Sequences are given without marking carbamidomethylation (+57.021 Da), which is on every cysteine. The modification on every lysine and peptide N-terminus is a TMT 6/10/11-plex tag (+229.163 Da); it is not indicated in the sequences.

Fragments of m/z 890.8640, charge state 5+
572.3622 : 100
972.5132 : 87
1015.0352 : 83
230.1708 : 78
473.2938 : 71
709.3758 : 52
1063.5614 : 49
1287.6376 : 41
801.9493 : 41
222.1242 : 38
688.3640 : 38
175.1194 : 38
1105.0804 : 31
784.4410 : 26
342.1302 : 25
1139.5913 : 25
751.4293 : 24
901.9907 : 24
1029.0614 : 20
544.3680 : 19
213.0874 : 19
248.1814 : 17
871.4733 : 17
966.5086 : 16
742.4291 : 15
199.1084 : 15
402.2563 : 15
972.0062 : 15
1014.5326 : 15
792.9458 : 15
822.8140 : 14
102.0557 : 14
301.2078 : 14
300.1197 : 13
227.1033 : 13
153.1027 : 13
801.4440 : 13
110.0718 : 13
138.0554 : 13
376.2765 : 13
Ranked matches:
#1 ATAVPDSLCKTPEDIST[Phospho]PPEGTKPCLQTPVTSER (fairly confident)
#2 ATAVPDSLCKTPEDIS[Phospho]TPPEGTKPCLQTPVTSER (doubtful)
Explained intensity: 84%
Protein: Ankyrin-2 (Ank2, Q8C8R3)
Location: 3729-3762
Organism: Mus musculus
Precursor neutral mass: 4449.284 Da
Peak annotations (best match):
- 175.1194: y1
- 688.3640: y6
- 1287.6376: y11
- 901.9907: y14(2+)
- 966.5086: y15(2+)
- 1015.0352: y16(2+)
- 1063.5614: y17(2+)
- 709.3758: y17(3+)
- 301.2078: b1
- 402.2563: b2
- 473.2938: b3
- 572.3622: b4
- 784.4410: b6
- 871.4733: b7
- 751.4293: b10(2+)
- 801.9493: b11(2+)
- 972.5132: b14(2+)
- 1029.0614: b15(2+)
- 1105.0804: y18-H3PO4(2+)
- 742.4291: b10-H2O(2+)
- 792.9458: b11-H2O(2+)
- 544.3680: a4
- 199.1084: internal TP
- 213.0874: internal PD
- 227.1033: internal PE
- 300.1197: internal PDS
- 342.1302: internal PED
- 102.0557: imm(E)
- 230.1708: intact tag

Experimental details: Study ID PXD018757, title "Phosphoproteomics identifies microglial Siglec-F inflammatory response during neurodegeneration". The analysed material came from Mus musculus. Sample conditions: method: TMT labelled, phosphopeptide enrichment, LC-MS/MS. Peptides were generated by digestion with trypsin. Peptide fragmentation: HCD.